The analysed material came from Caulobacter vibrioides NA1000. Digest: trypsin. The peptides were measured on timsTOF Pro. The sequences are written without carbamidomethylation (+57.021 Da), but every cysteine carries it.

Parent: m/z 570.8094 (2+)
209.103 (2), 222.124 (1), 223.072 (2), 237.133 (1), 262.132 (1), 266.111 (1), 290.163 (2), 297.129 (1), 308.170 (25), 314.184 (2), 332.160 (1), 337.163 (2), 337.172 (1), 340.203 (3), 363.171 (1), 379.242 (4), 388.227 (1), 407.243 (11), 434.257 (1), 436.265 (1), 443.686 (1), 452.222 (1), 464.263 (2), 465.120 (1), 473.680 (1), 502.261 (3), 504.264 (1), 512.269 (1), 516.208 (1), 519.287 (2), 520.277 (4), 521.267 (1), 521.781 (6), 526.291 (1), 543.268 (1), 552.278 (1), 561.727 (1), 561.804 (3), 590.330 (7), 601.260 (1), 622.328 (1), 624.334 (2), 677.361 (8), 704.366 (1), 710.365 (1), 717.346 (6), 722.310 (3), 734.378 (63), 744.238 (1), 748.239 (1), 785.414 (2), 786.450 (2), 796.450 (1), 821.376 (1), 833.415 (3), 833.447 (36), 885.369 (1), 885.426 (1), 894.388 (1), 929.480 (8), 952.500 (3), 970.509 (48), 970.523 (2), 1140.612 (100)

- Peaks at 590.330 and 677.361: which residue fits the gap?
  The match is serine (S): gap 87.031, residue mass 87.032.

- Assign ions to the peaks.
  209.103 is int. AH, 237.133 is int. HV, 290.163 is b3-H2O, 308.170 is b3, 314.184 is y3-NH3, 379.242 is a4, 407.243 is b4, 436.265 is a5, 464.263 is b5, 502.261 is y5-NH3, 512.269 is y11-H2O^2+, 519.287 is y5, 521.267 is y11^2+, 561.804 is parent-H2O^2+, 590.330 is y6, 622.328 is b7, 677.361 is y7, 717.346 is y8-NH3, 734.378 is y8, 833.447 is y9, 952.500 is y10-H2O, 970.509 is y10, 1140.612 is parent

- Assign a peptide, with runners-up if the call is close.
  VAHVGSASTGVR (confidence 99%)

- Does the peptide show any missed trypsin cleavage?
  Missed cleavages: none.

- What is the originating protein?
  Glycosyltransferase (CCNA_03747, A0A0H3CCD2), residues 220 to 231.

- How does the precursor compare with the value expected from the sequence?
  The expected m/z is 570.8096, making the error -0.4 ppm.